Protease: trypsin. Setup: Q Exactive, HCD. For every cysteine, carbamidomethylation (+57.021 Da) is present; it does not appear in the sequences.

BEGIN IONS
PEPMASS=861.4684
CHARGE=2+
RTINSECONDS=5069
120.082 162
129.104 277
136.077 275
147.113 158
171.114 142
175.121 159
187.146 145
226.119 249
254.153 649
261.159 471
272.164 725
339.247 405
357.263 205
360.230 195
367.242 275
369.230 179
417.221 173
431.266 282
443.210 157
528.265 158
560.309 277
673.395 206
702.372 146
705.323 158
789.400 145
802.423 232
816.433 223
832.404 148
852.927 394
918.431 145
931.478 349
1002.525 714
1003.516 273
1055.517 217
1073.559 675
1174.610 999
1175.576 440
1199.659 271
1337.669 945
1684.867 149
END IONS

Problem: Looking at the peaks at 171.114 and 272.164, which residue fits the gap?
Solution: The gap comes to 101.050. The residue that fits is threonine (T), residue mass 101.048.

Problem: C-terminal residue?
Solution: Lysine [K].

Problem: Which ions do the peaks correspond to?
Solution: 1174.610 (y12); 1337.669 (y13); 272.164 (b3); 1002.525 (y10); 1073.559 (y11); 254.153 (b3-H2O); 261.159 (y3); 931.478 (y9); 431.266 (y5); 129.104 (y1-H2O); 560.309 (y6); 136.077 (imm(Y)); 367.242 (b4-H2O); 673.395 (y7); 360.230 (y4); 147.113 (y1); 171.114 (b2)

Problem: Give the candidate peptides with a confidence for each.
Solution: LGTIYTAAEEIEAVGGK - good, 90%

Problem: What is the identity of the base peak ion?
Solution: The signal at m/z 1174.610 is annotated y12: the last 12 residues (TAAEEIEAVGGK), charge 1+.

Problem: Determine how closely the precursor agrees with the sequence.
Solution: The m/z calculates to 861.4514, so the error is +19.7 ppm.

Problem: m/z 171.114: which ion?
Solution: The signal at m/z 171.114 is annotated b2: the first 2 residues (LG), charge 1+.